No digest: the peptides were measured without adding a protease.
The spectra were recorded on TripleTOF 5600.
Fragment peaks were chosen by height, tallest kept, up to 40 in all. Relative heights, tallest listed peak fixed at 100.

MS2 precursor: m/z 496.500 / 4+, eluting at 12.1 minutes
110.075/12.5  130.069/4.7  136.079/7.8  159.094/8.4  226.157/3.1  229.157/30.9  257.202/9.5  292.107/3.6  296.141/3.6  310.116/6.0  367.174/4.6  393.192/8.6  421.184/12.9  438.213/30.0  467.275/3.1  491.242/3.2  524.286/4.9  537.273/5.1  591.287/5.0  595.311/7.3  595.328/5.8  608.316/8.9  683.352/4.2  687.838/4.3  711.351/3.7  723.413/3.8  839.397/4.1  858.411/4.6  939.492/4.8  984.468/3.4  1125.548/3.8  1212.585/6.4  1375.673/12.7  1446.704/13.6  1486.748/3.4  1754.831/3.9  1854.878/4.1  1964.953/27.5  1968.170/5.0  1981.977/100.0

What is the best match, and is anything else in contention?
KGDHVAYSWSEKAGTHPL
Confidence: very strong, 99%

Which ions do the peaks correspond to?
imm. W 159.094, y2 229.157, b6-NH3^2+ 296.141, internal-GDH 310.116, internal-AGTH 367.174, internal-GTHP 393.192, b4-NH3 421.184, b4 438.213, y4 467.275, y5 524.286, b5 537.273, b6-NH3 591.287, y6 595.328, b6 608.316, y7 723.413, b8 858.411, y9 939.492, y10 1125.548, y11 1212.585, y12 1375.673, y13 1446.704, b16 1754.831, y17 1854.878

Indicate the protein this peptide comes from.
Signaling lymphocytic activation molecule (SLAMF1, Q13291), residues 168 to 185.

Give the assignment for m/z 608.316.
The signal at m/z 608.316 is annotated b6: the first 6 residues (KGDHVA), charge 1+.

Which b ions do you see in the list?
b4, b5, b6, b8 and b16.